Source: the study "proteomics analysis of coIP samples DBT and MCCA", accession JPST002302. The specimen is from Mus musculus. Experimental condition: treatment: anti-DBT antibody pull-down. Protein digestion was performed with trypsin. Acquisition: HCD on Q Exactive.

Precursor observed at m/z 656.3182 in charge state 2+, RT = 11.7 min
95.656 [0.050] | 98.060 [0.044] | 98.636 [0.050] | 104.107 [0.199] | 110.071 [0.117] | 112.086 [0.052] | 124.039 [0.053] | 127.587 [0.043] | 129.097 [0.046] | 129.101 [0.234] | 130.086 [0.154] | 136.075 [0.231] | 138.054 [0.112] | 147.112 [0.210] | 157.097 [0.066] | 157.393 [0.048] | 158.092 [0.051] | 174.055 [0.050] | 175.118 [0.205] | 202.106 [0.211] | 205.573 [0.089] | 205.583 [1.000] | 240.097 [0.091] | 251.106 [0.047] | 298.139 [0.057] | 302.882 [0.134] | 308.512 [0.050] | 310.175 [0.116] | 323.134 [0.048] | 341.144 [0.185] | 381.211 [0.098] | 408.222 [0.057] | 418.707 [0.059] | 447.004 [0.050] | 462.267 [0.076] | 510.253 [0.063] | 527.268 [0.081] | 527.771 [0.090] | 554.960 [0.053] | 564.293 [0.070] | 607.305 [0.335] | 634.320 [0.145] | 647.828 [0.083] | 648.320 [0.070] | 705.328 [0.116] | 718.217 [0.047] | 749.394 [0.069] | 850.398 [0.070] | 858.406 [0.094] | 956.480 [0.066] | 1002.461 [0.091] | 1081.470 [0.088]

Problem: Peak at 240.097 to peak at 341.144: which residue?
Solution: The two peaks differ by 101.047; this matches threonine (T), residue mass 101.048.

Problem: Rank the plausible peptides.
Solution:
* (-17.03)-QQTLNHPEAYK 0.99

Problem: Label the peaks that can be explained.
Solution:
607.305	y5+
129.101	y1-H2O+
136.075	imm. Y
147.112	y1+
341.144	b3+
130.086	y1-NH3+
110.071	imm. H
310.175	y2+
705.328	b6+
381.211	y3+
858.406	y7+
1002.461	b9+
240.097	b2+
527.771	y9-H2O++
510.253	y4+
298.139	int(PEA)
323.134	b3-H2O+

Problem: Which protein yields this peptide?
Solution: DBIRD complex subunit ZNF326 (Znf326, O88291), residues 373 to 383 (not unique: other genes encoding it, 1).

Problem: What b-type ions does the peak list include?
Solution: b2, b3, b6 and b9.